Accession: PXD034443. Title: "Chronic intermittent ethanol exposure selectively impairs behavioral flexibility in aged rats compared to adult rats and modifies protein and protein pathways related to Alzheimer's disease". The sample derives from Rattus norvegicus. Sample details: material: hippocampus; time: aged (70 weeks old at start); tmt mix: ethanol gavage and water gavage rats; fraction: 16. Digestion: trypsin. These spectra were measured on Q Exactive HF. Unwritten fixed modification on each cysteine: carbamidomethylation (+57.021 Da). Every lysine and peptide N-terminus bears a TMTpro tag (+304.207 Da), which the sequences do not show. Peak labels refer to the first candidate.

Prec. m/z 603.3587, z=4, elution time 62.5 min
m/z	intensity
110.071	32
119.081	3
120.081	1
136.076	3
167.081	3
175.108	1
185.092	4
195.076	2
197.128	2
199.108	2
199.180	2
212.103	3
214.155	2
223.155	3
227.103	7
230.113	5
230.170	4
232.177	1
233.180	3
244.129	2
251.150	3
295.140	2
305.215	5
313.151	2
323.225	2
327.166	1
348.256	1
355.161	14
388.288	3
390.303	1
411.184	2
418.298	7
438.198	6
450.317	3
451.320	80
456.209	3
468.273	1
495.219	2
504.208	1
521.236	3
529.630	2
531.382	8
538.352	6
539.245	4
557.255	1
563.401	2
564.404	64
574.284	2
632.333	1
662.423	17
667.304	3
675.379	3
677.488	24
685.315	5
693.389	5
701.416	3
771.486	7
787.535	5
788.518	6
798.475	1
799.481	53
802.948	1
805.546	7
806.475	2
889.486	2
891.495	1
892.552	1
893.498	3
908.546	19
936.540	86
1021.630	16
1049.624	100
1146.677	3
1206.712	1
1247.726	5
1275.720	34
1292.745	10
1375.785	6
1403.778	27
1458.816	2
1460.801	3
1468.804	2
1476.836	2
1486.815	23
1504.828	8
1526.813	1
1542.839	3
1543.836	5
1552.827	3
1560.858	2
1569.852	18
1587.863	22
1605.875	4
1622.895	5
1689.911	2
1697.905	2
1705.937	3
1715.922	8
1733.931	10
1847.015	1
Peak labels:
* 451.320 = y1
* 564.404 = y2
* 677.488 = y3
* 805.546 = y4
* 806.475 = y11^2
* 418.298 = b1
* 531.382 = b2
* 662.423 = b3
* 799.481 = b4
* 936.540 = b5
* 1049.624 = b6
* 1146.677 = b7
* 1275.720 = b8
* 1403.778 = b9
* 1504.828 = b10
* 1605.875 = b11
* 1733.931 = b12
* 1847.015 = b13
* 787.535 = y4-H2O
* 788.518 = y4-NH3
* 1247.726 = y8-NH3
* 693.389 = b9-H2O^2
* 1486.815 = b10-H2O
* 1587.863 = b11-H2O
* 1715.922 = b12-H2O
* 390.303 = a1
* 771.486 = a4
* 908.546 = a5
* 1021.630 = a6
* 1375.785 = a9
* 1476.836 = a10
* 1705.937 = a12
* 199.108 = internal PE-CO
* 212.103 = internal QT-H2O
* 223.155 = internal HI-CO
* 227.103 = internal PE
* 230.113 = internal QT
* 251.150 = internal HI
* 355.161 = internal PEQ
* 456.209 = internal PEQT
* 557.255 = internal PEQTT
* 685.315 = internal PEQTTQ
* 110.071 = imm(H)
* 305.215 = tag ion
Hits:
1. ILMHHIPEQTTQLLK, probability 99%
Modified residues: only the fixed ones; Chemical formula: C97[13C]14H186N24[15N]4O28S; Theoretical neutral mass: 2409.4063 Da; Precursor mass error: -0.3 ppm; Share of listed intensity explained: 83%; Bond coverage: 14 of 14; Source protein: Vacuolar protein sorting-associated protein 11 homolog (Vps11, D3ZTB4); Measured neutral mass: 2409.406 Da; Residues whose order the peaks leave open: none